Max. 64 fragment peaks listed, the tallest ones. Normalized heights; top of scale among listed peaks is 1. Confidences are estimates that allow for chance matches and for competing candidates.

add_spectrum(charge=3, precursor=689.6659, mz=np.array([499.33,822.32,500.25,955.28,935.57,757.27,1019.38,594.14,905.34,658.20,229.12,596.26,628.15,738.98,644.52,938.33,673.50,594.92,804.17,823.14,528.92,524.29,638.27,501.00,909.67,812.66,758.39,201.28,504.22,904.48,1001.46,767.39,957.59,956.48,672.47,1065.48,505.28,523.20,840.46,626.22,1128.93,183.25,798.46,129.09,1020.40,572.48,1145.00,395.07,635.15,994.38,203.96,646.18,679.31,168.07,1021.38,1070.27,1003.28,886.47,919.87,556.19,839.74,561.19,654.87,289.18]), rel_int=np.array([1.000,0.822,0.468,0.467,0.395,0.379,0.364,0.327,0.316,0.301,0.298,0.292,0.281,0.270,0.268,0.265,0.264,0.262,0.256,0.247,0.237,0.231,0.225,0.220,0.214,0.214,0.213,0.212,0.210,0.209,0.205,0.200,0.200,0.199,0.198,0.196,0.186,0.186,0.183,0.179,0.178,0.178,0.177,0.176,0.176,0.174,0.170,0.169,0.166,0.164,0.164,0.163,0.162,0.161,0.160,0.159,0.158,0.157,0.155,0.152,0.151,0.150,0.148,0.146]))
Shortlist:
1. EHQQALDILDM[+15.9949]EEPINR, 99%
Calculated monoisotopic mass: 2065.9739 Da
Error: +1.0 ppm
Intensity explained: 33%
Explained peaks: {"289.18": "y2", "395.07": "b3", "499.33": "y4", "523.20": "b4", "594.14": "b5", "628.15": "y5", "679.31": "a6", "757.27": "y6", "758.39": "y6 13C", "822.32": "b7", "823.14": "b7 13C", "904.48": "y7", "935.57": "b8", "1019.38": "y8", "1020.40": "y8 13C"}

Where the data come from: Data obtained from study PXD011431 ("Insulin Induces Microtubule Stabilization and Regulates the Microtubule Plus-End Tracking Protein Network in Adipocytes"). The study covers Rattus norvegicus and Mus musculus. The study asks how insulin regulates microtubules and the plus-end tracking protein network, centred on CLASP2 and G2L1, in 3T3-L1 adipocytes. Targeted phosphoproteomics of immunoprecipitated proteins in insulin-treated versus untreated cells, and G2L1 interactome studies, were done by gel-based LC-MS. Low-resolution MS/MS; allow 0.5 m/z on fragment masses.